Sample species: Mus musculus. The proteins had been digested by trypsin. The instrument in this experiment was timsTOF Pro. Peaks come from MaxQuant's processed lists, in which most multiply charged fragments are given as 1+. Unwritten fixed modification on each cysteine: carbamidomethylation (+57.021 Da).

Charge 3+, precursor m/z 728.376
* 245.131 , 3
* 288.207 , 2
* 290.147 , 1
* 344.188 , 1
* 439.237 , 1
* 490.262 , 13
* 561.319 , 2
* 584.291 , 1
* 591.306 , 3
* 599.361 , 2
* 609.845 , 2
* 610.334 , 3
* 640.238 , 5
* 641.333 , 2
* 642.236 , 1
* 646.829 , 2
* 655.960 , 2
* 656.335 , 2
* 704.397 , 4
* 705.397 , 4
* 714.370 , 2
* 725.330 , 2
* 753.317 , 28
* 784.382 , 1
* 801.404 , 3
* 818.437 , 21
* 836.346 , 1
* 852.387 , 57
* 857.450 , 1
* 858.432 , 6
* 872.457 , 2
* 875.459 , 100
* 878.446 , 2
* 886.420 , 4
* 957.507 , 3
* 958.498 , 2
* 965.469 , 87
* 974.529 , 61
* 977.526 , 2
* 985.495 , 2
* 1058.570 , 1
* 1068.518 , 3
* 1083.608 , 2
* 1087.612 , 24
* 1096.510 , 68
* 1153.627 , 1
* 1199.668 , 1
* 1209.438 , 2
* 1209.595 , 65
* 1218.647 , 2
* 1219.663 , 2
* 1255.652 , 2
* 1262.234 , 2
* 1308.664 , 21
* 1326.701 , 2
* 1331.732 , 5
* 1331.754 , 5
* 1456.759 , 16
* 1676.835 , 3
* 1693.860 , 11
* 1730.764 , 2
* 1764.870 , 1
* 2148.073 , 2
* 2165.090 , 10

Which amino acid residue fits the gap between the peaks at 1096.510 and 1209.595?
Peak-to-peak difference 113.085; matches leucine or isoleucine (L/I), residue mass 113.084.

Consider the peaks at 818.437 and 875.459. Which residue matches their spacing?
Here the gap is 57.022, a match for glycine (G) with its residue mass of 57.021.

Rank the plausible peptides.
DHADSNIVIMLVGNK(+86.04)SDLR - 0.90

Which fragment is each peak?
- 245.131: int IM
- 288.207: y2+
- 344.188: y5-NH3++
- 490.262: y4+
- 640.238: b6+
- 704.397: y5+
- 753.317: b7+
- 801.404: y6-NH3+
- 818.437: y6+
- 852.387: b8+
- 857.450: y7-H2O+
- 858.432: y7-NH3+
- 875.459: y7+
- 957.507: y8-NH3+
- 965.469: b9+
- 974.529: y8+
- 1068.518: a10+
- 1087.612: y9+
- 1096.510: b10+
- 1209.595: b11+
- 1218.647: y10+
- 1308.664: b12+
- 1331.732: y11+
- 1676.835: b15-NH3+
- 1693.860: b15+

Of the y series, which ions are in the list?
y2, y4, y5, y6, y7, y8, y9, y10 and y11.

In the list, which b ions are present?
b6, b7, b8, b9, b10, b11, b12 and b15.

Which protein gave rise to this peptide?
Ras-related protein Rab-11B (Rab11b, P46638), residues 111 to 129; it is shared, with other genes numbering 1.

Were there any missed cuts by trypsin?
The peptide contains none.